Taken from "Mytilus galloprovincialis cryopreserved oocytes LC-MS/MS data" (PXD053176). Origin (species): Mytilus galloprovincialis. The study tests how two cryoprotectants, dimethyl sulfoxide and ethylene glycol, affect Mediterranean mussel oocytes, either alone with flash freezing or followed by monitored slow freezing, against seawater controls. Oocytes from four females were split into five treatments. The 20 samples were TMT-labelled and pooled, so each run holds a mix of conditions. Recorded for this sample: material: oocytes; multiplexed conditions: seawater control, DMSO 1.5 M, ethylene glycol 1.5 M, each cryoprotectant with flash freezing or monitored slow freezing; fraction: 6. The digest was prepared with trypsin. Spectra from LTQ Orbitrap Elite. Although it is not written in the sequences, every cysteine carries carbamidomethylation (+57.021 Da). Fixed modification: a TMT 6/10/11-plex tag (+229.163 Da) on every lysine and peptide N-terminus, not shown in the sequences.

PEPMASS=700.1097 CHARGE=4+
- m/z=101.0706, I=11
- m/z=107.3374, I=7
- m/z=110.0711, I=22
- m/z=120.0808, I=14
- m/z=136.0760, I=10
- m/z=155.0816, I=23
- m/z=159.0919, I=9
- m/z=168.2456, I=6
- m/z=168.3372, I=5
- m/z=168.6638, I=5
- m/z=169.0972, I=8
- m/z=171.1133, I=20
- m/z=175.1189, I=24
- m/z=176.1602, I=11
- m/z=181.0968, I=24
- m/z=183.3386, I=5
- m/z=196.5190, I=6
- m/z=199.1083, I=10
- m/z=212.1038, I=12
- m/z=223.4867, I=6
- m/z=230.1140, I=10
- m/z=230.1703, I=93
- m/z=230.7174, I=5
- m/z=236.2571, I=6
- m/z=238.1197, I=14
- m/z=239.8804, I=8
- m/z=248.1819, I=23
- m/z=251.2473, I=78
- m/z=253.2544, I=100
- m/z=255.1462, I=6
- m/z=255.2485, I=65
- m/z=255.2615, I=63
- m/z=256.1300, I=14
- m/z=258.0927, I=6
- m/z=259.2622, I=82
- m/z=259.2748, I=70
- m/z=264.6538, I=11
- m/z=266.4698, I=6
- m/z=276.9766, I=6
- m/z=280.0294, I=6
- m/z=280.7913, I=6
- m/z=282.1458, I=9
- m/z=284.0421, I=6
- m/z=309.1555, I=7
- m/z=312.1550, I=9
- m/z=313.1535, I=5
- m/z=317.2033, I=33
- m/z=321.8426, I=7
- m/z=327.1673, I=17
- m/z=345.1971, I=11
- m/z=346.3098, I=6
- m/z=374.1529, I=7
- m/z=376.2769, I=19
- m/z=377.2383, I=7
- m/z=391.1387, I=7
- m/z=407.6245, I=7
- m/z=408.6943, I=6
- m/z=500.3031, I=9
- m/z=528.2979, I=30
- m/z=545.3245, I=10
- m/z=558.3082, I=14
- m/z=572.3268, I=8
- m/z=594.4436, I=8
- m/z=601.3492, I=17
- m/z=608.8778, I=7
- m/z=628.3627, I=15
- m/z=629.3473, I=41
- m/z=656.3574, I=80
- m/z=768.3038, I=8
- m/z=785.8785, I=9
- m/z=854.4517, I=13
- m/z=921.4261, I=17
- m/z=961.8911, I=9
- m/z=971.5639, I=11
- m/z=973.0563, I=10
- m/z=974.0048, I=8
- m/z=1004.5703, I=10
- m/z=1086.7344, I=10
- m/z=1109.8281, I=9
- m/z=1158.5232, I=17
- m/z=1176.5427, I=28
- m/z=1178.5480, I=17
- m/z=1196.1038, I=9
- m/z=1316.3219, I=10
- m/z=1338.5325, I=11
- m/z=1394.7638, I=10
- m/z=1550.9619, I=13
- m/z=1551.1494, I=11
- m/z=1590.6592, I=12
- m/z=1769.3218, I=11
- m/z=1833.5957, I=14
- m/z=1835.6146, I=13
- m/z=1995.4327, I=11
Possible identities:
  SPNQPTLTGPTQVAPGTPTTWTCR | 90%
Modified residues: only the fixed ones | Molecular formula: C118[13C]4H194N33[15N]O39S | Calculated mass: 2796.4068 Da | Error: +1.0 ppm | Bond coverage: 7 of 23 | Protein: Blast:Synaptogenesis protein syg-2 (MGAL_10B094531, A0A8B6EGX5) | Location: 114-137 | Taxon: Mytilus galloprovincialis | Precursor neutral mass: 2796.410 Da | Residues whose order the peaks leave open: P2-N3, P5-T6, L7-A14, P15-T17, P18-C23
Identified fragments: imm(Q) 101.07; imm(W) 159.09; y1 175.12; tag ion 230.17; b1 317.20; a3 500.30; b3 528.30; a4 628.36; b4 656.36; b6 854.45; y7 921.43; y10 1176.54